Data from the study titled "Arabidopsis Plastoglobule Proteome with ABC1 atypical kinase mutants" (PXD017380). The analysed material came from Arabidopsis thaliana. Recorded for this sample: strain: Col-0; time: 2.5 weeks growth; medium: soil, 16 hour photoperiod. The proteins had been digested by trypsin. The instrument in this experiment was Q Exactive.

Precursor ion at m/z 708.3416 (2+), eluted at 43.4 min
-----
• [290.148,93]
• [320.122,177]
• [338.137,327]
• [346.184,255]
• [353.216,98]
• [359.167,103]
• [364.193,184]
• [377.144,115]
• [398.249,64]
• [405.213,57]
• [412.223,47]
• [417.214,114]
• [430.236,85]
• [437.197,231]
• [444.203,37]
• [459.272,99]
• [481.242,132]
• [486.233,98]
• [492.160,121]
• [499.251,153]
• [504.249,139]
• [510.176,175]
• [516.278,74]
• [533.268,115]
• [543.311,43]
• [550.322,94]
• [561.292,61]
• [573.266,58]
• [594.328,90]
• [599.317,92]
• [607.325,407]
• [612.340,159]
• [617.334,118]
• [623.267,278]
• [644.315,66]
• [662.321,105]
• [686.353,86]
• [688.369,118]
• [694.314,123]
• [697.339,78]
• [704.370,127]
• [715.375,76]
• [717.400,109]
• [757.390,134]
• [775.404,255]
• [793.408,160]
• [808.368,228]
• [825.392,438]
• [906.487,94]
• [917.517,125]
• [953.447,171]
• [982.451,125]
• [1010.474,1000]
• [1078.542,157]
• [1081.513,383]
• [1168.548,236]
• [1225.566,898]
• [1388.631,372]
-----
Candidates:
- LYSIASSAIGDFGD 0.85
- none of these 0.15
Mass error: +5.0 ppm; Matched intensity: 23%; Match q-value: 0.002; Peptide ends: one end was not made by the enzyme; Order not fixed by the main ion series: L1-S3, I4-S7, G10-D11, F12-D14
Labelled peaks: 320.122 [y3-H2O] | 338.137 [y3] | 364.193 [b3] | 377.144 [internal-GDFG] | 510.176 [y5] | 617.334 [b6-H2O] | 623.267 [y6] | 694.314 [y7] | 704.370 [b7-H2O] | 775.404 [b8-H2O] | 793.408 [b8] | 906.487 [b9] | 1078.542 [b11]